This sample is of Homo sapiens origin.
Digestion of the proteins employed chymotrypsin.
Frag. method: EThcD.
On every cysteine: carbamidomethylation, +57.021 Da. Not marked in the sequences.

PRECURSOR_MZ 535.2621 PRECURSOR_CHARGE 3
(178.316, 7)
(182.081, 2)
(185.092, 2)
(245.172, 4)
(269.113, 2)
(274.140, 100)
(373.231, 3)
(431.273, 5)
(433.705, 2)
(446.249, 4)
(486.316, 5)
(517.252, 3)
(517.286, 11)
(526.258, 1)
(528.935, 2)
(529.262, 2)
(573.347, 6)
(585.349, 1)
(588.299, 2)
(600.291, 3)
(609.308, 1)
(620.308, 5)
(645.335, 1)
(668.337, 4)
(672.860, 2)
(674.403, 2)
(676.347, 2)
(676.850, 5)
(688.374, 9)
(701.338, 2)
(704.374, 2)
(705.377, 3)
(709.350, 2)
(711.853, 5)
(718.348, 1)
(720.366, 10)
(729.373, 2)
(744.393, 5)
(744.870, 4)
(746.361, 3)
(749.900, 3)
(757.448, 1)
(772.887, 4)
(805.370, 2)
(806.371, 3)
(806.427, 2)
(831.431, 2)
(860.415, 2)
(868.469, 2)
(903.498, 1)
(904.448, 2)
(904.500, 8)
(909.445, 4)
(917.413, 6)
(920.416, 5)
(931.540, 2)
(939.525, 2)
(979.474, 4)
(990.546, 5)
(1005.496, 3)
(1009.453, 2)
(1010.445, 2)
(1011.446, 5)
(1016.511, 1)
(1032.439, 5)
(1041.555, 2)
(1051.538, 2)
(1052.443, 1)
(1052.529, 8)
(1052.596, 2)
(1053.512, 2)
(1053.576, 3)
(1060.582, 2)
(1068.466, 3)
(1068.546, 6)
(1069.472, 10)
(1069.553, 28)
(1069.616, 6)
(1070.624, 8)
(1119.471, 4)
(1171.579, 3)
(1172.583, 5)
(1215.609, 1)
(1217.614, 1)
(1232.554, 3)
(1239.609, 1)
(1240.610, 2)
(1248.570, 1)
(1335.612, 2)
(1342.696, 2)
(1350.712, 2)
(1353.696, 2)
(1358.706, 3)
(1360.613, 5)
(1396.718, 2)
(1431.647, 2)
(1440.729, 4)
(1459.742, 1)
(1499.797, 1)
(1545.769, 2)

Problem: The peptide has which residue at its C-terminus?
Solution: Tyrosine [Y].

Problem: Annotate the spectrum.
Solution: y1 182.081; c2 245.172; y2 269.113; c3 373.231; c4 486.316; precursor-H2O 3+ 529.262; c5 573.347; z5 600.291; c11 2+ 620.308; b12 2+ 668.337; c12 2+ 676.850; c6 688.374; z6 701.338; b13 2+ 711.853; c13 2+ 720.366; c8 904.448; z8 917.413; c9 1005.496; z9 1032.439; z10 1119.471; z11 1232.554; c11 1239.609; c11 13C 1240.610; y11 1248.570; z12 1360.613; z13 1431.647

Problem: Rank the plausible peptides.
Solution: RAQISDDTTHPISY (confidence 0.99)